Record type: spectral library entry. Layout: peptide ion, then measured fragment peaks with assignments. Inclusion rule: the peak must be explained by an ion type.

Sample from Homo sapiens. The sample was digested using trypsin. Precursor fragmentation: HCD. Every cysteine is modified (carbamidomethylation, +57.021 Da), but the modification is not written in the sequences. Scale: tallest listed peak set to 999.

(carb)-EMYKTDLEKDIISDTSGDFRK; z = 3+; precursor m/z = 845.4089
201.12	225	int IS
229.12	128	int DL
292.17	227	int YK
304.10	382	b2
450.28	824	y3
639.79	85	b10-18^2
640.29	98	b10-18^2 iso1
640.79	111	b10-18^2 iso2
648.79	296	b10^2
709.36	212	y6
810.41	408	y7
925.44	248	y8
970.49	90	y17^2
994.47	92	y9-18
1012.47	999	y9
1125.55	526	y10
1238.63	152	y11
Estimated confidence: secure, 99%

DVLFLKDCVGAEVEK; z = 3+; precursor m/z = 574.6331
120.08	683	imm F
129.10	903	y1-18
130.09	195	y1-17
147.11	354	y1
187.11	999	a2
215.10	386	b2
258.15	95	y2-18
567.78	172	y10^2
632.33	201	y6
731.40	99	y7
754.39	120	y13^2
1006.45	305	y9
Estimated confidence: secure, 99%